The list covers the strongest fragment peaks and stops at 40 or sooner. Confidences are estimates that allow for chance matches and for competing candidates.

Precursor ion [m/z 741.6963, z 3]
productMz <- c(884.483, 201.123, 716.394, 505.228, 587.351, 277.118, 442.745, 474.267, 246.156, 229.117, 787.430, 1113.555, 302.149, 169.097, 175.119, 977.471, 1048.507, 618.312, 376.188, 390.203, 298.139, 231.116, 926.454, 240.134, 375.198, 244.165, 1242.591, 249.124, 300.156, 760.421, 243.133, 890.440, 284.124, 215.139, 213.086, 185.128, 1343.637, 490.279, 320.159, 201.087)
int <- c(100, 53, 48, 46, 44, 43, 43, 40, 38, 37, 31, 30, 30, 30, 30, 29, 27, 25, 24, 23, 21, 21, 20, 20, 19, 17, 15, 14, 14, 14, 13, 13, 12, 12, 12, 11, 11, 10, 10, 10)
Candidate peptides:
#1 DLFEIVYTEGGDPAEIVEAR (very high, 99%)
Mass error: -3.2 ppm
Matched intensity: 79%
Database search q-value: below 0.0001
Protein: Aspartyl/glutamyl-tRNA(Asn/Gln) amidotransferase subunit B (gatB, Q5LPK1)
Protein positions: 418-437
Assigned peaks: 175.119 [y1 +R], 246.156 [y2 +A], 375.198 [y3 +E], 474.267 [y4 +V], 587.351 [y5 +I], 716.394 [y6 +E], 787.430 [y7 +A], 884.483 [y8 +P], 442.745 [y8++], 1113.555 [y11 +GGD], 1242.591 [y12 +E], 1343.637 [y13 +T], 229.117 [b2 +DL], 376.188 [b3 +F], 505.228 [b4 +E], 618.312 [b5 +I], 201.123 [a2], 169.097 [internal PA], 201.087 [internal AE], 213.086 [internal DP], 215.139 [internal EI-CO], 243.133 [internal EI], 249.124 [internal FE-CO], 277.118 [internal FE], 284.124 [internal DPA], 298.139 [internal PAE], 300.156 [internal VEA], 390.203 [internal LFE]

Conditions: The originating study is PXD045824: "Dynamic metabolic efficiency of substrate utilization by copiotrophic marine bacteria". Species in the dataset: Alteromonas macleodii and Ruegeria pomeroyi DSS-3. Recorded for this sample: strain: DSS-3; material: cells; medium: glucose + acetate. Protease used: trypsin. Instrument | Orbitrap Fusion.